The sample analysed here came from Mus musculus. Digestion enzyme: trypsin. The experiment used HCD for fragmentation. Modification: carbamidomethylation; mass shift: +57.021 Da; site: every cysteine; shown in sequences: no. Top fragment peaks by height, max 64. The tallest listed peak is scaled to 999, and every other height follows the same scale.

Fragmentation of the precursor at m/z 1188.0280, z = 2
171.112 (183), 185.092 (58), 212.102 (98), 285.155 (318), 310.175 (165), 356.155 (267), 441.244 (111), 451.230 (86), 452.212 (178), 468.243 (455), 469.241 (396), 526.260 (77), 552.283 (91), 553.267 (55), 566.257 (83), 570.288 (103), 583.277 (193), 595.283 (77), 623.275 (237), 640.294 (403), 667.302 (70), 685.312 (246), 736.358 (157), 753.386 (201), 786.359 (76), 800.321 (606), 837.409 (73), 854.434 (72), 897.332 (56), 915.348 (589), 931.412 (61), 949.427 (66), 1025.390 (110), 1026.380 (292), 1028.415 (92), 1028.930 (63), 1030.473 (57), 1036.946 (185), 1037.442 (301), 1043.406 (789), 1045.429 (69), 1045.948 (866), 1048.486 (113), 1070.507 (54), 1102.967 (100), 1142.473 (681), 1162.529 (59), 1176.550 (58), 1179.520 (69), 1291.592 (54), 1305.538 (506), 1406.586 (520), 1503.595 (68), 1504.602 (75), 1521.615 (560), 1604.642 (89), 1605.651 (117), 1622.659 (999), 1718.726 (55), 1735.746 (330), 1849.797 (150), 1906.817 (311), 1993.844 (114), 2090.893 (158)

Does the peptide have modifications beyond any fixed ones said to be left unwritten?
No, none.

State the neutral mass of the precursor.
2374.041 Da = 2 × (m/z − 1.00728).

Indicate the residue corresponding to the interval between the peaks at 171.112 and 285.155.
The spacing comes out at 114.043. That corresponds to asparagine (N), residue mass 114.043.

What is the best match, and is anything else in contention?
1) VANPSGNLTDTYVQDCGDGTYK (0.99)

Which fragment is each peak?
171.112 is b2, 185.092 is int. PS, 212.102 is int. NP, 285.155 is b3, 310.175 is y2, 356.155 is int. NPSG, 441.244 is a5, 451.230 is b5-H2O, 452.212 is b5-NH3, 468.243 is y4, 469.241 is b5, 526.260 is b6, 570.288 is int. PSGNLT, 623.275 is b7-NH3, 736.358 is b8-NH3, 753.386 is b8, 800.321 is y7, 837.409 is b9-NH3, 854.434 is b9, 897.332 is y8-H2O, 915.348 is y8, 1025.390 is y9-H2O, 1026.380 is y9-NH3, 1036.946 is y19-H2O++, 1037.442 is y19-NH3++, 1043.406 is y9, 1045.948 is y19++, 1070.507 is b11, 1102.967 is y20++, 1142.473 is y10, 1305.538 is y11, 1406.586 is y12, 1503.595 is y13-H2O, 1504.602 is y13-H2O isotope, 1521.615 is y13, 1604.642 is y14-H2O, 1605.651 is y14-H2O isotope, 1622.659 is y14, 1718.726 is b16-NH3, 1735.746 is b16, 1849.797 is y16, 1906.817 is y17, 1993.844 is y18, 2090.893 is y19

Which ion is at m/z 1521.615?
Peak m/z 1521.615 -> y13: the last 13 residues (DTYVQDCGDGTYK), charge 1+.

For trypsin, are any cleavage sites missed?
Zero.

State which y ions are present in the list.
y2, y4, y7, y8, y9, y10, y11, y12, y13, y14, y16, y17, y18, y19 and y20.

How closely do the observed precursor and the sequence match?
Theoretical m/z = 1188.0264, thus error = +1.3 ppm.